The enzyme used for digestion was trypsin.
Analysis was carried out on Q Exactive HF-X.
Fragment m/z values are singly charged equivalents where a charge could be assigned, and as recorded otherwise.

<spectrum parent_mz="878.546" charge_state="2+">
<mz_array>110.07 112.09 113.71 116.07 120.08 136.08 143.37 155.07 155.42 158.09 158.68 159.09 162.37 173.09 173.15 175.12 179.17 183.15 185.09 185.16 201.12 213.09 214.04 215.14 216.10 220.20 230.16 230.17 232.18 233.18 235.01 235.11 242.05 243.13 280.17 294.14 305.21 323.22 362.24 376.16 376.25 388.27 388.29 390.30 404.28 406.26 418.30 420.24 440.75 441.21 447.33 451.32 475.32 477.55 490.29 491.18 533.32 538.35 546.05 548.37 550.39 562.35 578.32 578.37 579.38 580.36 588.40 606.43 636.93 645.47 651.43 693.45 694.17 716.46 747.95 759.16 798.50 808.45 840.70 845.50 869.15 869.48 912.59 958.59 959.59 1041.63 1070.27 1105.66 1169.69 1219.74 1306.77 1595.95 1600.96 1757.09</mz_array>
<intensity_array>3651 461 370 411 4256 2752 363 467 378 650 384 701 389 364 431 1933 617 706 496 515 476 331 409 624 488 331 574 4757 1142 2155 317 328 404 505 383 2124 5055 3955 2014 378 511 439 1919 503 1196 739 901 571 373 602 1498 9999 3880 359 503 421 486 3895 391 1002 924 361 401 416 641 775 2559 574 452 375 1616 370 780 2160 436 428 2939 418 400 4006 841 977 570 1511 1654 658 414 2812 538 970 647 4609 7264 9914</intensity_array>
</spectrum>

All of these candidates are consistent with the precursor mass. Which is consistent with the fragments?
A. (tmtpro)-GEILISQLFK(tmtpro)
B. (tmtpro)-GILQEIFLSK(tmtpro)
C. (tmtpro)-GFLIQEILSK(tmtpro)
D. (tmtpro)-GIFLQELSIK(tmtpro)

Answer: B
b and y ions matched: 2 for A, 11 for B, 5 for C and 5 for D.

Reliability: firm
Peak annotations: 451.32: y1; 305.21: intact tag; 120.08: imm(F); 845.50: b5; 538.35: y2; 475.32: b2; 798.50: y4; 1105.66: b7; 588.40: b3; 716.46: b4; 362.24: b1; 959.59: b6 isotope; 651.43: y3; 958.59: b6; 447.33: a2